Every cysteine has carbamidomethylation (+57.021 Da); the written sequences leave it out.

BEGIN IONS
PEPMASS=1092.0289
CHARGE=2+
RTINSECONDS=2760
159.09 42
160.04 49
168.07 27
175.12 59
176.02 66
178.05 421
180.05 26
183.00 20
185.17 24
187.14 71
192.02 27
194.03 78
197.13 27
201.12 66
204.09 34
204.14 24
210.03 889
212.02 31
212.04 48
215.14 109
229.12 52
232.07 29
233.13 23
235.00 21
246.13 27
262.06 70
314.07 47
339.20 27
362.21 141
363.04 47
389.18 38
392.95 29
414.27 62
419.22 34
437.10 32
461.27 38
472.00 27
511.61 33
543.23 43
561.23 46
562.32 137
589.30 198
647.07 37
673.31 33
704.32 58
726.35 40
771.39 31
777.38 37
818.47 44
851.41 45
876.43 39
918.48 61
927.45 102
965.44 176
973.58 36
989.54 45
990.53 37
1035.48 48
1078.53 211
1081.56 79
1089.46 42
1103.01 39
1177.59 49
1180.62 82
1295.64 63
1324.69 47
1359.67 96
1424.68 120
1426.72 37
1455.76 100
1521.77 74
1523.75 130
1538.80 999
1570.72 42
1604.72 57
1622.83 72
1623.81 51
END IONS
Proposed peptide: ACTVEVVEDVYGAIDHIHR
Certainty: firm
Mods: only the fixed ones; Explained intensity: 17%; Cleavages seen: 11 of 18
Annotation: [(175.12, "y1"), (232.07, "b2"), (543.23, "b5-H2O"), (561.23, "b5"), (562.32, "y4"), (704.32, "y12-NH3^2"), (876.43, "y15^2"), (918.48, "y8"), (927.45, "b17-H2O^2"), (1081.56, "y9"), (1180.62, "y10"), (1295.64, "y11"), (1424.68, "y12"), (1523.75, "y13"), (1622.83, "y14")]

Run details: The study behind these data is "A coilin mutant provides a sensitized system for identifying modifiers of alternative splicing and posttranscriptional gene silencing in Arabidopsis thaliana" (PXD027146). Taxonomy: Arabidopsis thaliana. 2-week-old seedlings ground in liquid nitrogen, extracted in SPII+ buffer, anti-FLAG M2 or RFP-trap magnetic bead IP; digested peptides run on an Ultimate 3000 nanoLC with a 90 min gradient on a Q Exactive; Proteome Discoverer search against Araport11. The sample: strain: Col-0; material: seedlings; time: 2 weeks old. Digested with trypsin. Instrument used: Q Exactive. Fragmentation used: HCD.